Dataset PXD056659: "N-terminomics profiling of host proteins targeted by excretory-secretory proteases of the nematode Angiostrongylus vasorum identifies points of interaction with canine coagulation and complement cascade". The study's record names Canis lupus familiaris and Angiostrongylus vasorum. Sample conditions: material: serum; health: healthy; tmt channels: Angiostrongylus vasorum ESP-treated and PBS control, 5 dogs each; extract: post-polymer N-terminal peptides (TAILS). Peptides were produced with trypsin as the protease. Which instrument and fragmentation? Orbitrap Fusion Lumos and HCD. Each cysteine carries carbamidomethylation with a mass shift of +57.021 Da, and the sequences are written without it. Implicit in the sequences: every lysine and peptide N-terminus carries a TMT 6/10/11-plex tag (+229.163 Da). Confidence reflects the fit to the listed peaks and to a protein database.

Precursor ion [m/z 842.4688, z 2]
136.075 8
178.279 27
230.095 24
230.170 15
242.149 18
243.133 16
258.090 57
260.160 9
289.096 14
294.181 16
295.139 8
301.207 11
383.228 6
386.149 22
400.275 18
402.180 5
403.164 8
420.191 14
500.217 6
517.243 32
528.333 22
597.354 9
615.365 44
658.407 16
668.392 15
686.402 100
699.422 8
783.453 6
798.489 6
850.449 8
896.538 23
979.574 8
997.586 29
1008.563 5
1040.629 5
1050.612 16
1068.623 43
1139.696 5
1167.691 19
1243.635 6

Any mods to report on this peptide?
No.

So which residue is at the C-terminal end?
L/I, that is, leucine or isoleucine.

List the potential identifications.
AVQSAPITAVPCQL - 99%

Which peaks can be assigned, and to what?
y2+ 260.16, y3+ 420.19, y4+ 517.24, b1+ 301.21, b2+ 400.28, b3+ 528.33, b4+ 615.37, b5+ 686.40, b6+ 783.45, b7+ 896.54, b8+ 997.59, b9+ 1068.62, b10+ 1167.69, y2-H2O+ 242.15, y2-NH3+ 243.13, y3-H2O+ 402.18, y3-NH3+ 403.16, y4-NH3+ 500.22, b4-H2O+ 597.35, b5-H2O+ 668.39, b8-H2O+ 979.57, b9-H2O+ 1050.61, a5+ 658.41, a9+ 1040.63, a10+ 1139.70, int. PC-CO 230.10, int. PC 258.09, int. CQ 289.10, int. APIT 383.23, int. PCQ 386.15, cleaved tag 230.17

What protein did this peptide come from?
MACPF domain-containing protein (A0A8C0RAW4, Canis lupus), residues 31 to 44 (other genes whose proteins hold it: 1).

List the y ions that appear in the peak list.
y2, y3 and y4.